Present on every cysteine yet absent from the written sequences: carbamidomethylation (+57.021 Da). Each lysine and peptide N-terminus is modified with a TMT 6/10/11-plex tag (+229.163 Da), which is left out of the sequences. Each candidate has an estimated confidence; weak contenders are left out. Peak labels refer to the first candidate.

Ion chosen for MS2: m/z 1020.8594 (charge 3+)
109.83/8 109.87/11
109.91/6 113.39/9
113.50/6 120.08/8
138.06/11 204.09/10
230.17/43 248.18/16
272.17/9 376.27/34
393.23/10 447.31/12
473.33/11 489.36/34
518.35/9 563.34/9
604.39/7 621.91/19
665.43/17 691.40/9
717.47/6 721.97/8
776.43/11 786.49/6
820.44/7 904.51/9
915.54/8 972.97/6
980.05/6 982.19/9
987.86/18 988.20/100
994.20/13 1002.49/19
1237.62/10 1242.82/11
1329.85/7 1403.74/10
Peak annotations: 988.20 (precursor-H3PO4+++) | 230.17 (cleaved tag) | 489.36 (y2+) | 376.27 (y1+) | 621.91 (y7++) | 665.43 (y8++) | 1242.82 (y7+) | 1237.62 (b18-H3PO4++) | 393.23 (b1+) | 563.34 (b3+) | 691.40 (b4+) | 721.97 (y9++) | 604.39 (y3+) | 820.44 (b5+) | 1329.85 (y8+) | 980.05 (y13++) | 786.49 (y10++) | 717.47 (y4+)
Proposed peptides:
#1 YGLQES[Phospho]DEEEEISPAKLDLK, 99%
PTMs: phosphorylation on S6
Formula: C123[13C]12H218N26[15N]3O48P
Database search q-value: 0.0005
Protein match: Nuclear pore complex protein Nup98-Nup96 (nup98, E7F981)
Organism: Danio rerio
Neutral mass: 3059.556 Da
Residues whose order the peaks leave open: G2-L3, S6-D7, P14-K16

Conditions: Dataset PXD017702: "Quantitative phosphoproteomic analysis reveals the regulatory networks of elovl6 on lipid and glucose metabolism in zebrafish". The sample material stems from Danio rerio. The study asks how loss of the fatty acid elongase elovl6 rewires lipid and glucose metabolism in zebrafish liver. Livers of wild-type and elovl6 knockout fish (three fish pooled per sample, three samples per genotype) were analysed by transcriptomics, TMT proteomics and TMT phosphoproteomics. These runs are high-pH fractions of one TMT-labelled, phosphopeptide-enriched pool holding both genotypes. The sample: material: liver; extract: IMAC phosphopeptide enrichment; tmt mix: wild type and elovl6 knockout livers. The peptides result from digestion with trypsin. Fragmentation: HCD; instrument: Q Exactive Plus.